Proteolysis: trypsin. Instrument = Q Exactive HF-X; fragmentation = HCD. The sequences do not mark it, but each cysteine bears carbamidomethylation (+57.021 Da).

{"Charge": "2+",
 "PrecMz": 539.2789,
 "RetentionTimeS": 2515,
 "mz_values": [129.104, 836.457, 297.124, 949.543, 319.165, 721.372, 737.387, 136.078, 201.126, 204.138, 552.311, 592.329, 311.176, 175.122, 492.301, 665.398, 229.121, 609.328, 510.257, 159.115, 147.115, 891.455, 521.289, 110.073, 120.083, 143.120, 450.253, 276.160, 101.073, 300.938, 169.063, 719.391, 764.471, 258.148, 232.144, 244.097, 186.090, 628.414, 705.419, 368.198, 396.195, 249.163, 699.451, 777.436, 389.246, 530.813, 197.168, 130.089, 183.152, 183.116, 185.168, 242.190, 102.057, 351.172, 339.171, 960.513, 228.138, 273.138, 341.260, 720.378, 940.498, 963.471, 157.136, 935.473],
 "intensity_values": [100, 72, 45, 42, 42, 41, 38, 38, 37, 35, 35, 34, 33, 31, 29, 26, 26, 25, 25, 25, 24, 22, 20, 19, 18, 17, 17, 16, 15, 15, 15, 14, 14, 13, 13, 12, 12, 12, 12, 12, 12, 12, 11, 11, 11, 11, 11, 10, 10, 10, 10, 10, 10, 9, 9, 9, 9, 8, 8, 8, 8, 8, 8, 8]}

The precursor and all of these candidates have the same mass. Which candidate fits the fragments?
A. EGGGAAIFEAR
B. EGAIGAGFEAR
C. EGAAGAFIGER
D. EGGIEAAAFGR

D fits best.

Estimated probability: 99%
Annotation: 102.057: a1; 120.083: imm(F); 169.063: b2-H2O; 175.122: y1; 232.144: y2; 244.097: b3; 339.171: b4-H2O; 450.253: y4; 521.289: y5; 592.329: y6; 721.372: y7